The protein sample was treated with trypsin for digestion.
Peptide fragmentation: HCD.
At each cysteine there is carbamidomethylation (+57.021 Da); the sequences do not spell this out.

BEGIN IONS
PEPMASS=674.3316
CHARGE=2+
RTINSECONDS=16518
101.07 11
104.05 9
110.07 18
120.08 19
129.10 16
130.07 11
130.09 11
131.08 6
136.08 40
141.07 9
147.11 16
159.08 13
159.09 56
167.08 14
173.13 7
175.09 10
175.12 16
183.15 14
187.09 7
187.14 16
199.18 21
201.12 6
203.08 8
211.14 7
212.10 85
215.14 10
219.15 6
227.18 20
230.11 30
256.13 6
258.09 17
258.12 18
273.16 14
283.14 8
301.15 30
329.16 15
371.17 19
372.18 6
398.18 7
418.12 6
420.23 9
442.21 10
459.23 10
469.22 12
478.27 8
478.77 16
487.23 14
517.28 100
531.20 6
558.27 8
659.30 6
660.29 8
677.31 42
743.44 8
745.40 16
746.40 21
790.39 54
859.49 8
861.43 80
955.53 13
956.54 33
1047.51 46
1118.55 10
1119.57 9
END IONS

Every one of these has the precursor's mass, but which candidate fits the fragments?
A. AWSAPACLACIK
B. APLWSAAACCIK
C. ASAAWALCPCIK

Option C. b and y ions with a match: 3 for A, 2 for B and 13 for C.

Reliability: 0.99
Annotation:
517.28 → y4+
212.10 → b3-H2O+
861.43 → y7+
159.09 → imm W
790.39 → y6+
1047.51 → y8+
677.31 → y5+
230.11 → b3+
301.15 → b4+
371.17 → int(LCP)
258.12 → int(AW)
258.09 → int(CP)
129.10 → y1-H2O+
147.11 → y1+
329.16 → int(AAW)
487.23 → b5+
273.16 → a4+
159.08 → b2+
469.22 → b5-H2O+
130.09 → y1-NH3+
1118.55 → y9+
459.23 → a5+
420.23 → y3+
141.07 → b2-H2O+
283.14 → b4-H2O+
660.29 → y5-NH3+
558.27 → b6+
131.08 → a2+